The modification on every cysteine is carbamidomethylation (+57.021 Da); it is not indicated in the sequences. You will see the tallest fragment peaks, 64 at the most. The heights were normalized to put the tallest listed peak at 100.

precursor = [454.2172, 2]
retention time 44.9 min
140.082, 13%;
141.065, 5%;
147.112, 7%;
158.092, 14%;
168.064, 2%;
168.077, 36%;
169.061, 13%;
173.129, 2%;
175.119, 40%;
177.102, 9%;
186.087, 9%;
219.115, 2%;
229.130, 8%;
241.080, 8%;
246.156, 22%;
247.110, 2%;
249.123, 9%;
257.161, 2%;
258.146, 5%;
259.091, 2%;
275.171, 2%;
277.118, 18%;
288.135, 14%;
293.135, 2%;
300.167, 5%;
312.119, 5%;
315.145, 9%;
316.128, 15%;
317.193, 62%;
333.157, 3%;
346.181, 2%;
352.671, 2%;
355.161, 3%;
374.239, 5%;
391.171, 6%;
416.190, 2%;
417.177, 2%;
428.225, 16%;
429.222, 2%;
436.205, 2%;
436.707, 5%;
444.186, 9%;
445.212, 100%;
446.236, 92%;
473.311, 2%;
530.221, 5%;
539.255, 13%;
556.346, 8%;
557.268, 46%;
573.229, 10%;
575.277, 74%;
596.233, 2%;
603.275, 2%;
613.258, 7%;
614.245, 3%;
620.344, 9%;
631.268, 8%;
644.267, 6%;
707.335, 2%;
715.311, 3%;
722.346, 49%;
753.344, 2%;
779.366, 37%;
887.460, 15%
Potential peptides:
- QGFEEAAR	0.99
Chemical formula: C38H58N12O14; Theoretical neutral mass: 906.4195 Da; Precursor mass error: +0.3 ppm; Cleavages seen: 7 of 7; From protein: Tetratricopeptide repeat-like domain-containing protein (B9G79_08960, A0A1Z3N895); Taxon: Bdellovibrio bacteriovorus; Measured neutral mass: 906.420 Da
Peak labels:
140.082, 13% (none);
141.065, 5% (none);
147.112, 7% (none);
158.092, 14% (a2);
168.064, 2% (none);
168.077, 36% (b2-18);
169.061, 13% (b2-17);
173.129, 2% (none);
175.119, 40% (y1);
177.102, 9% (none);
186.087, 9% (b2);
219.115, 2% (none);
229.130, 8% (y2-17);
241.080, 8% (int. EE-18);
246.156, 22% (y2);
247.110, 2% (none);
249.123, 9% (int. FE-28);
257.161, 2% (none);
258.146, 5% (none);
259.091, 2% (int. EE);
275.171, 2% (none);
277.118, 18% (int. FE);
288.135, 14% (none);
293.135, 2% (none);
300.167, 5% (y3-17);
312.119, 5% (none);
315.145, 9% (b3-18);
316.128, 15% (b3-17);
317.193, 62% (y3);
333.157, 3% (b3);
346.181, 2% (none);
352.671, 2% (y6-18^2);
355.161, 3% (none);
374.239, 5% (none);
391.171, 6% (none);
416.190, 2% (none);
417.177, 2% (none);
428.225, 16% (y4-18);
429.222, 2% (none);
436.205, 2% (none);
436.707, 5% (none);
444.186, 9% (b4-18);
445.212, 100% (precursor-18^2);
446.236, 92% (y4);
473.311, 2% (none);
530.221, 5% (none);
539.255, 13% (none);
556.346, 8% (none);
557.268, 46% (y5-18);
573.229, 10% (b5-18);
575.277, 74% (y5);
596.233, 2% (none);
603.275, 2% (none);
613.258, 7% (none);
614.245, 3% (none);
620.344, 9% (none);
631.268, 8% (none);
644.267, 6% (b6-18);
707.335, 2% (none);
715.311, 3% (none);
722.346, 49% (y6);
753.344, 2% (none);
779.366, 37% (y7);
887.460, 15% (none)

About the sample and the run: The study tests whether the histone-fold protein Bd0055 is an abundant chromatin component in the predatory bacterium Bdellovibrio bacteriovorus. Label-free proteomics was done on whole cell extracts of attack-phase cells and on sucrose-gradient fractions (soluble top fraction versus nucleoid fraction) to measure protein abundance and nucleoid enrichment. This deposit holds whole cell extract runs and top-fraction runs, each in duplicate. Experimental condition: organism: Bdellovibrio bacteriovorus; material: cells; extract: whole cell extract; method: Q Exactive, HCD, 120 min gradient. Digestion: trypsin. Fragmentation by HCD.